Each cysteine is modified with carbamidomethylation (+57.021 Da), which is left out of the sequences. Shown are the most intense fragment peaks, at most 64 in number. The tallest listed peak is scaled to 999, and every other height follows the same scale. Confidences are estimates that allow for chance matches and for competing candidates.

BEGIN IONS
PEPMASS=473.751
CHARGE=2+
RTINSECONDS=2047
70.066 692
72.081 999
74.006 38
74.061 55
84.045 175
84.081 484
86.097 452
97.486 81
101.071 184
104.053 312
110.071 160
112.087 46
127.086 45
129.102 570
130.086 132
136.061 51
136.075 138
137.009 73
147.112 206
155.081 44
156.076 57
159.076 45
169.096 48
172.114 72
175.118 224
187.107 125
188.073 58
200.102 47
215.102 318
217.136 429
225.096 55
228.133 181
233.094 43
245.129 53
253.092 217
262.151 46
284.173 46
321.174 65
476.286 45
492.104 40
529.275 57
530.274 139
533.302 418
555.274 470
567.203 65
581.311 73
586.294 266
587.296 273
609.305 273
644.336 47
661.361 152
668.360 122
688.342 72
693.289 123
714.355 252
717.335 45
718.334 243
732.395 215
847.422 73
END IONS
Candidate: VDAQGTLSR (99%)
Monoisotopic mass: 945.4880 Da | Matched intensity: 34% | Backbone bonds with an ion: 7 of 8 | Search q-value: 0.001 | Precursor neutral mass: 945.487 Da | Peptide ends: one end was not made by the enzyme | Residues whose order the peaks leave open: T6-L7
Fragment assignments: imm(V) 72.081, imm(T) 74.061, imm(Q-NH3) 84.045, imm(L/I) 86.097, imm(Q) 101.071, imm(R-NH3) 112.087, y(1) 175.118, a(2) 187.107, b(2) 215.102, y(2) 262.151, y(4) 476.286, y(5) 533.302, y(6)-NH3 644.336, y(6) 661.361, y(7) 732.395, y(8) 847.422

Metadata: Organisms in this study: Macaca mulatta and Rattus norvegicus. Recorded for this sample: material: dorsolateral prefrontal cortex; time: 7 years of age; age group: young; extract: heat-stable fraction, total lysate (unenriched). The proteins underwent trypsin digestion. MS instrument: Q Exactive.